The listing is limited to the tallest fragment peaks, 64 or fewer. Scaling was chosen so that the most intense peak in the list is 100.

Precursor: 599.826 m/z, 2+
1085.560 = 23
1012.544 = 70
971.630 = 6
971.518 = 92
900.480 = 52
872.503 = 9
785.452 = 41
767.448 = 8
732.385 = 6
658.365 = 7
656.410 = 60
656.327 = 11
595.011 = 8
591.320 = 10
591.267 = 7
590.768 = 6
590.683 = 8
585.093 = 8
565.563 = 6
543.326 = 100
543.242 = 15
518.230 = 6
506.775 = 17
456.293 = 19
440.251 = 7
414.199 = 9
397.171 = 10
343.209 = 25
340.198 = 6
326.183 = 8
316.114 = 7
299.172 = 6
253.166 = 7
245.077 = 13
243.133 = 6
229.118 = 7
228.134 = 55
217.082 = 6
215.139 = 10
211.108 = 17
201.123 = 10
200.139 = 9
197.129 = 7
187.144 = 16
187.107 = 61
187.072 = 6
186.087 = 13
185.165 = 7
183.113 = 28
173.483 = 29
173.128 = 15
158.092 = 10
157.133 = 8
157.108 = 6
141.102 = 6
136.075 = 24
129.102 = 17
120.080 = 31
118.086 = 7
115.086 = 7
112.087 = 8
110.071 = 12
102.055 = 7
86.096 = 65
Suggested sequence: LNADEISLRPA
Reliability: very strong, 99%
Modifications: none | Elemental formula: C51H87N15O18 | Theoretical neutral mass: 1197.6354 Da | Matched intensity: 76% | Cleavages seen: 9 of 10 | Protein match: Eukaryotic translation initiation factor 4 gamma 2 (EIF4G2, P78344) | Residues: 467-477 | Organism: Homo sapiens
Fragment ions: {"immonium L/I": 86.096, "immonium E": 102.055, "immonium R-17": 112.087, "int. NA-28": 158.092, "int. IS-28": 173.128, "int. IS-18": 183.113, "int. NA": 186.087, "int. AD": 187.072, "y2": 187.107, "a2": 200.139, "int. IS": 201.123, "b2-17": 211.108, "int. EI-28": 215.139, "int. DE-28": 217.082, "b2": 228.134, "int. EI": 243.133, "int. DE": 245.077, "b3": 299.172, "int. ADE": 316.114, "y3-17": 326.183, "y3": 343.209, "b4-17": 397.171, "b4": 414.199, "y4": 456.293, "b9^2": 506.775, "b5": 543.242, "y5": 543.326, "b6": 656.327, "y6": 656.410, "y7-18": 767.448, "y7": 785.452, "y8": 900.480, "y9": 971.518, "b9": 1012.544, "y10": 1085.560}

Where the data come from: Organism: Homo sapiens. Experimental condition: run type: fraction series; strain: SK-N-MC expressing HLA-A*02:01; material: cells; health: Ewing sarcoma; treatment: interferon gamma; dose: 100 IU/mL; time: 24 h; extract: HLA class I peptides (bb7.2 immunoprecipitation); fraction: 8. Enzyme: none (no digestion step). Data were collected with HCD fragmentation on Orbitrap Fusion.